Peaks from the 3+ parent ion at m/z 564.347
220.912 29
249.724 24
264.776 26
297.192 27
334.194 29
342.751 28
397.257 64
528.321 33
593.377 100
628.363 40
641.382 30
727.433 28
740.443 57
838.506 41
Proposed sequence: LSKPGLLELFPVHLK
Posterior probability: 0.90
Runners-up: -
Modifications: none
Marked peaks: y5^2 at 297.192 | y3 at 397.257 | y5 at 593.377 | y6 at 740.443 | b8 at 838.506

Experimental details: The sample under study is from Mus musculus. Cleaved with trypsin. Acquisition details: instrument Orbitrap Exploris 480, fragmentation HCD.